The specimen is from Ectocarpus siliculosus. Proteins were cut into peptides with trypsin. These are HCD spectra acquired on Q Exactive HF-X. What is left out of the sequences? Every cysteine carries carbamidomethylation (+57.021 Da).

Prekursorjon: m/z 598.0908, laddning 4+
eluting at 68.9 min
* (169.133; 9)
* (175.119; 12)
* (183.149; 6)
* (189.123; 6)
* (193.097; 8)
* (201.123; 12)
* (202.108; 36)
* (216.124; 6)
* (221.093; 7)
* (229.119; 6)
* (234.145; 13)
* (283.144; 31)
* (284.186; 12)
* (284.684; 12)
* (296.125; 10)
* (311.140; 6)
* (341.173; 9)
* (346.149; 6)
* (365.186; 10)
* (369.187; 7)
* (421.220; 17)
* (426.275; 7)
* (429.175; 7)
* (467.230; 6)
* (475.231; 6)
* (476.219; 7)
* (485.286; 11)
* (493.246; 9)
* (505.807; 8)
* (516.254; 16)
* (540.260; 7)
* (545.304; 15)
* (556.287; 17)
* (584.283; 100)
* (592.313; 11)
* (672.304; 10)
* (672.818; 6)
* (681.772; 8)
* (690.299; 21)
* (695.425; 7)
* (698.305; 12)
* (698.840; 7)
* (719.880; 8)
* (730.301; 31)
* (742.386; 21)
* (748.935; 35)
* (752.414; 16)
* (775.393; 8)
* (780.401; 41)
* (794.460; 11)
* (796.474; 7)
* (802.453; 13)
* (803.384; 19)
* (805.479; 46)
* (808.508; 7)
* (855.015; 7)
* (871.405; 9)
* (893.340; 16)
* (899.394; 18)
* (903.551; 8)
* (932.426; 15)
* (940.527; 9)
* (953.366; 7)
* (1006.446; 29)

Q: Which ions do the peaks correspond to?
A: y2 +SK = 234.145, y3 +M = 365.186, y4 +Q = 493.246, y5 +V = 592.313, y7 +PL = 802.453, y13²⁺ = 748.935, y14²⁺ +L = 805.479, y15²⁺ +V = 855.015, y16²⁺ +P = 903.551, b3 +RYT = 421.220, b4 +Y = 584.283, b5²⁺ +P = 341.173, b6 +V = 780.401, b13²⁺ = 794.460, y4-H2O = 475.231, y4-NH3 = 476.219, y14-H2O²⁺ = 796.474, b3-H2O²⁺ = 202.108, a4 = 556.287, a6 = 752.414

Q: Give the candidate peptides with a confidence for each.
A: RYTYPVLTQLRPVPLVQMSK
Estimated confidence: high, 99%
Also possible: none in contention

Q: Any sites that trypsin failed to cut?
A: Cleavage did not occur after R1; the total is 1.

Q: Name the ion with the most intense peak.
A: At m/z 584.283 the ion is b4, which denotes the first 4 residues (RYTY), charge 1+.

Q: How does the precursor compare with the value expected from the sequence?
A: m/z calculated: 598.0911. Resulting error: -0.4 ppm.